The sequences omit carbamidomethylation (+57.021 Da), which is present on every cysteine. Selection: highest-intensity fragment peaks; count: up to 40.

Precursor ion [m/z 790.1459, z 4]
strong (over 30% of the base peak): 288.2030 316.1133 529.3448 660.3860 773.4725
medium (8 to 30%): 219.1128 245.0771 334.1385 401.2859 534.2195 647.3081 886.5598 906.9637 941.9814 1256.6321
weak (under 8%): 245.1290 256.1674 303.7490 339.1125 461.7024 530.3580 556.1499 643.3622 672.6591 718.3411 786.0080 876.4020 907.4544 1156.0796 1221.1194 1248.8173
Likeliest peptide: AFDEAIAELDSLAEDSYKDSTLIMQLLR
Match probability: 0.90
Elemental formula: C138H221N33O49S; Precursor mass error: +0.3 ppm; Bond coverage: 12 of 27; Precursor neutral mass: 3156.554 Da; Order taken from the database: A1-F2, E4-A5, E8-L12, A13-T21, L27-R28
Fragment matches: b2 219.1128, internal DE 245.0771, internal AIA 256.1674, y2 288.2030, internal DEA 316.1133, b3 334.1385, y3 401.2859, y4 529.3448, b5 534.2195, y5-NH3 643.3622, b6 647.3081, y5 660.3860, b7 718.3411, y6 773.4725, y7 886.5598, y16 2+ 941.9814

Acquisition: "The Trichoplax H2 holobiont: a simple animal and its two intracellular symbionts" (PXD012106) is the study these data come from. Derived from Trichoplax sp. H2. Sample conditions: material: whole animals. Proteins were proteolysed with trypsin. The peptide ions were fragmented by HCD; the mass spectrometer was Q Exactive.